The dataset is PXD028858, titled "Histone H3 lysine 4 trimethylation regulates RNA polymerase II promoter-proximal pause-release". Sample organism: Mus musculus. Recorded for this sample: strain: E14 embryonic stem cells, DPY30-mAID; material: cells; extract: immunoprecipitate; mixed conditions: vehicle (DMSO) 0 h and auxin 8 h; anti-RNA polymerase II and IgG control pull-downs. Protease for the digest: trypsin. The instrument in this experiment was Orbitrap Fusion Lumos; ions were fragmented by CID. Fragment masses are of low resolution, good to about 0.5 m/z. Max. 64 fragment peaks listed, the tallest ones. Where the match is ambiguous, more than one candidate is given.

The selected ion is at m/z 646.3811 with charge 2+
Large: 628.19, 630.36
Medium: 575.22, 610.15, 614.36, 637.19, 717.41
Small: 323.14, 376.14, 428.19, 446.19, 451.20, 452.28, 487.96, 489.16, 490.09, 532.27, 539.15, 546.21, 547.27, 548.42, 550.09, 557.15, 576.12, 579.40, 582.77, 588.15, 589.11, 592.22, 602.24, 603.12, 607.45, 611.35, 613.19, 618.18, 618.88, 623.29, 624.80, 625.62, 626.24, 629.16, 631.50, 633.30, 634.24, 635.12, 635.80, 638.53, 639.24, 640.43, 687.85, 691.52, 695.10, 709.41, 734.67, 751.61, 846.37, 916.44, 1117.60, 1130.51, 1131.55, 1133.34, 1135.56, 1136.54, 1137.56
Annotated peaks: 446.19 is y4 | 575.22 is y5 +E | 916.44 is y8 +LLD | 376.14 is b1 +(+304.21)-A | 602.24 is b3 +LL | 717.41 is b4 +D | 846.37 is b5 +E | 1117.60 is b8 +SLA | 428.19 is y4-H2O | 557.15 is y5-H2O | 637.19 is precursor-H2O++ | 576.12 is y5 M+1
Proposed peptide: (+304.21)-ALLDESLAR
P(correct): 0.98
PTMs: a TMTpro tag on the N-terminus | Backbone bonds with an ion: 5 of 8 | Source protein: Integrator complex subunit 12 (Ints12, Q9D168) | Protein positions: 33-41 | Measured neutral mass: 1290.748 Da | Order not shown by the fragments: S6-A8